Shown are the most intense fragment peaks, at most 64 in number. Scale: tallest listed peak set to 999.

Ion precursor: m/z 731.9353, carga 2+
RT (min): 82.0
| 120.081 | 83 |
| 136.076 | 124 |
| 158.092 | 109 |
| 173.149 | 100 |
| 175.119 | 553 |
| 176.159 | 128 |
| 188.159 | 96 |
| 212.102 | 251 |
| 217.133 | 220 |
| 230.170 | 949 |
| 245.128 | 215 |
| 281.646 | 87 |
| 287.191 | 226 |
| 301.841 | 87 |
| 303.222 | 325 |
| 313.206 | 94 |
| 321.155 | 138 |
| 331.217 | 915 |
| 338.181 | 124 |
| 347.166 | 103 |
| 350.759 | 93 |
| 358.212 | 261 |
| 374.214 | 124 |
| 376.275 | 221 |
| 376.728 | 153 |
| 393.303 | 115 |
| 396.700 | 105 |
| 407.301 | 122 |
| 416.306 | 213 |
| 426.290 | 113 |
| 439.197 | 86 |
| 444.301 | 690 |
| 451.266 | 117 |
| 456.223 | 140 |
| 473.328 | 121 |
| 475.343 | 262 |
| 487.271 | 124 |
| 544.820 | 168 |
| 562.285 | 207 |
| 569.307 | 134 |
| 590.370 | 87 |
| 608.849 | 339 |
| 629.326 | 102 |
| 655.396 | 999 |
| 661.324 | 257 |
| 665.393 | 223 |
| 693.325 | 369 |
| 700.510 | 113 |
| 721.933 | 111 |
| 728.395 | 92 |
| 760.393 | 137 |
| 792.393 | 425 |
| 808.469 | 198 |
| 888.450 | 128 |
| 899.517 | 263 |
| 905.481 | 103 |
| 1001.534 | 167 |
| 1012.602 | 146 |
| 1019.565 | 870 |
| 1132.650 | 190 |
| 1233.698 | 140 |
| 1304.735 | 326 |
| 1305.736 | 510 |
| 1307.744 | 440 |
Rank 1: (tmt)-TLPNPFIIYR (firm, 99%)
Modifications: a TMT 6/10/11-plex tag on the N-terminus | Calculated mass: 1461.8547 Da | Precursor mass error: +0.9 ppm | Backbone bonds with an ion: 7 of 9 | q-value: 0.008 | Protein match: Hemocyanin type 2 (A0A7R6MNQ8)
Annotated peaks: 120.08 -> imm(F); 136.08 -> imm(Y); 158.09 -> y1-NH3; 175.12 -> y1; 212.10 -> int(PN); 217.13 -> int(PF-CO); 230.17 -> whole tag; 245.13 -> int(PF); 303.22 -> a1; 321.16 -> y2-NH3; 331.22 -> b1; 338.18 -> y2; 358.21 -> int(PFI); 416.31 -> a2; 426.29 -> b2-H2O; 444.30 -> b2; 451.27 -> y3; 456.22 -> int(PNPF); 569.31 -> int(PNPFI); 655.40 -> b4; 808.47 -> y6; 899.52 -> b6; 905.48 -> y7-NH3; 1012.60 -> b7; 1019.57 -> y8; 1132.65 -> y9

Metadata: The sample was sourced from Haliotis discus hannai. The sample: run type: fraction series; material: cerebral ganglion; time of day: 00:00 (group D) and 12:00 (group L) mixed in TMT set. The peptides come from proteins digested with trypsin. Measured on LTQ FT (HCD).